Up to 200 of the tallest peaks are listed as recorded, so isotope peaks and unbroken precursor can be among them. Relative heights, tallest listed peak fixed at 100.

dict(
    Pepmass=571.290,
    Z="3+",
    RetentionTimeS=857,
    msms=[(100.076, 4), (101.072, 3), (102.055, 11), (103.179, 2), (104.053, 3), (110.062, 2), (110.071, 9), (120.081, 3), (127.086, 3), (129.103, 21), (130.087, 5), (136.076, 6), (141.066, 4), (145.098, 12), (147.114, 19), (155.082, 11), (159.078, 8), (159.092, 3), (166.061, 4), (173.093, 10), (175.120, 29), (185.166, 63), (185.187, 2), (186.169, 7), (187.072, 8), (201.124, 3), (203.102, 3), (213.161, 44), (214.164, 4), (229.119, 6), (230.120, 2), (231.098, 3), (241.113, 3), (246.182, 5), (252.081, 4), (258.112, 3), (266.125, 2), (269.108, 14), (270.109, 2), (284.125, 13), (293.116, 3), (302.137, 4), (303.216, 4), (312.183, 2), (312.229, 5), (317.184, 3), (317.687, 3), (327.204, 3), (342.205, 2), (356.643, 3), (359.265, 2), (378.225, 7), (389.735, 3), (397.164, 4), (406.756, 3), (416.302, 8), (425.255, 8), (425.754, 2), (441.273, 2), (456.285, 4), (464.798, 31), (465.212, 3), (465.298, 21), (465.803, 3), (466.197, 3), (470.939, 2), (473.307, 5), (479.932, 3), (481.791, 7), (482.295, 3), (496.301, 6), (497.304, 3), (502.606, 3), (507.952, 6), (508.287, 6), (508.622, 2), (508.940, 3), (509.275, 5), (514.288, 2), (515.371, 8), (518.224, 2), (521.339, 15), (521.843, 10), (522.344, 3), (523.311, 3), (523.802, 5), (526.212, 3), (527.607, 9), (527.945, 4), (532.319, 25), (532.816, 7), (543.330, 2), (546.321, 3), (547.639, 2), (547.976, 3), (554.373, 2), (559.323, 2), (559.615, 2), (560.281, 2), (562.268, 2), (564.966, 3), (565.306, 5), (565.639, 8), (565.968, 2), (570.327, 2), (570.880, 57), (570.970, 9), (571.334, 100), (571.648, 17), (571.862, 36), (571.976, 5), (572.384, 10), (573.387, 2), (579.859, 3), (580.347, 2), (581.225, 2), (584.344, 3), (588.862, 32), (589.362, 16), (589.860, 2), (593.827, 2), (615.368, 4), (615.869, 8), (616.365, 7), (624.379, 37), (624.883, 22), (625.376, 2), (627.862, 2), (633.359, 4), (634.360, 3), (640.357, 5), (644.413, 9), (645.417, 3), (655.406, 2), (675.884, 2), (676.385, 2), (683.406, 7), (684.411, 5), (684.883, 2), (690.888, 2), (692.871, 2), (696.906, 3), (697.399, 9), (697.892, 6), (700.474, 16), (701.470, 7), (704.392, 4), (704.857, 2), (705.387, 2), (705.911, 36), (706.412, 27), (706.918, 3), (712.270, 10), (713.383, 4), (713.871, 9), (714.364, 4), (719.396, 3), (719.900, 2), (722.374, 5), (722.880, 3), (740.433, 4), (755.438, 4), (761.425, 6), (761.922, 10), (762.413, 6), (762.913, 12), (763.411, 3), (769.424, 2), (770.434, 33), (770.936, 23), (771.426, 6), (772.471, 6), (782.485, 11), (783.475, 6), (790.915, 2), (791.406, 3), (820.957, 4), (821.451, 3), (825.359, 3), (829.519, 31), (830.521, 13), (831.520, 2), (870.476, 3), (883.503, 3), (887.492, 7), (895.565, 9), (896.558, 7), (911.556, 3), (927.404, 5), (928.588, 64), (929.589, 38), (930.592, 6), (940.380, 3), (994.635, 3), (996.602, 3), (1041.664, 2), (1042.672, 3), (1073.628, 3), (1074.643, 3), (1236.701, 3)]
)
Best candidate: MHQEADLDQEVLKR (confidence 99%)
Modifications: none | Molecular formula: C71H118N22O25S | Backbone bonds with an ion: 12 of 13 | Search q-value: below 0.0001 | Protein's organism: Acididesulfobacillus acetoxydans | Neutral mass: 1710.848 Da | Order taken from the database: A5-D6
Interpreted peaks:
175.120,y1
303.216,y2
416.302,y3
515.371,y4
644.413,y5
772.471,y6
887.492,y7
593.827,y10²⁺
722.374,y12²⁺
790.915,y13²⁺
527.607,y13³⁺
269.108,b2
397.164,b3
526.212,b4
712.270,b6
356.643,b6²⁺
825.359,b7
940.380,b8
755.438,y6-NH3
378.225,y6-NH3²⁺
870.476,y7-NH3
713.383,y12-H2O²⁺
713.871,y12-NH3²⁺
241.113,a2
101.072,Imm-Q
102.055,Imm-E
104.053,Imm-M
110.071,Imm-H
270.109,b2+i
527.945,y13³⁺+i
645.417,y5+i
722.880,y12²⁺+i
Further peaks fit a co-eluting peptide: VIVEKVNIVK [z=2] - y1 147.114, b2 213.161, y2 246.182, b3 312.229, y3 359.265, b4 441.273, y4 473.307, y6 700.474, b7 782.485, y7 829.519, b8 895.565, y8 928.588, b9 994.635, y9 1041.664

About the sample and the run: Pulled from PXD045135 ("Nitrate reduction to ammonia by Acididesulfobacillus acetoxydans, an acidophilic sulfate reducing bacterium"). Sample origin: Acididesulfobacillus acetoxydans. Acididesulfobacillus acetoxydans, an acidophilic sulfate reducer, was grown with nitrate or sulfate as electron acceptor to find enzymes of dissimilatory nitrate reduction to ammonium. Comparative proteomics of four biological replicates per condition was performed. Sample details: strain: DSM 29876; material: cells; medium: anoxic basal medium with glycerol and yeast extract; time: mid-exponential phase; treatment: nitrate as electron acceptor (20 mM nitrate). Cleaved with trypsin. Mass spectrometer: Orbitrap Exploris 480. Fragmentation method: HCD.